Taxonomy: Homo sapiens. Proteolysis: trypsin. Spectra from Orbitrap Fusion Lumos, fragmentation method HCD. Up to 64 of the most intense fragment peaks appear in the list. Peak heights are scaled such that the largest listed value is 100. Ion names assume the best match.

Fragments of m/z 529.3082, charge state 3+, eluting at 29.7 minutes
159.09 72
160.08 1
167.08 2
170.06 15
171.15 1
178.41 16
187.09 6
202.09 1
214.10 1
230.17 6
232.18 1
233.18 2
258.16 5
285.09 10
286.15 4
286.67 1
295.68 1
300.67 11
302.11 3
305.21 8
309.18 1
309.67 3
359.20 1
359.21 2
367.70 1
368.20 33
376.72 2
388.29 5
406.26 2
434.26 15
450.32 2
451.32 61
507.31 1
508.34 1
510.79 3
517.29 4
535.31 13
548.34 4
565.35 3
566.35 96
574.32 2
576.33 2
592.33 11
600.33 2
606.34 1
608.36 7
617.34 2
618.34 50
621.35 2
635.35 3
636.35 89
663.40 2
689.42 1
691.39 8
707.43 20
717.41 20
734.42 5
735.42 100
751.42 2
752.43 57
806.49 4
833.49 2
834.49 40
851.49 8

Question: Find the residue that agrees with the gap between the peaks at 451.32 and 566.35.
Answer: That is a gap of 115.03, so it matches aspartate (D) (residue mass 115.03).

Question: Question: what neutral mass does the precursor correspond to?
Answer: First m/z − 1.00728, then × 3: 1584.903 Da.

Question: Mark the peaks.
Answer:
- 451.32: y(1) +K[TMTpro]
- 566.35: y(2) +D
- 752.43: y(3) +W
- 376.72: y(3)^2
- 851.49: y(4) +V
- 434.26: b(1) +[TMTpro]-E
- 535.31: b(2) +T
- 636.35: b(3) +T
- 735.42: b(4) +V
- 834.49: b(5) +V
- 548.34: y(2)-H2O
- 734.42: y(3)-H2O
- 368.20: y(3)-NH3^2
- 833.49: y(4)-H2O
- 517.29: b(2)-H2O
- 618.34: b(3)-H2O
- 717.41: b(4)-H2O
- 406.26: a(1)
- 507.31: a(2)
- 608.36: a(3)
- 707.43: a(4)
- 806.49: a(5)
- 258.16: int. VW-CO
- 286.15: int. VW
- 302.11: int. WD
- 159.09: imm. W
- 305.21: intact tag

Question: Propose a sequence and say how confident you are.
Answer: [TMTpro]-ETTVVWDK[TMTpro], 99%

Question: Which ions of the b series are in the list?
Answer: b1, b2, b3, b4 and b5.

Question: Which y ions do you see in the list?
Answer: y1, y2, y3 and y4.

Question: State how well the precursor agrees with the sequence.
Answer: The calculated m/z is 529.3076, so the error is +1.2 ppm.

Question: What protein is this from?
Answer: Glycerol kinase 3 (GK3, Q14409), residues 95 to 102; number of other genes with the same peptide: 1.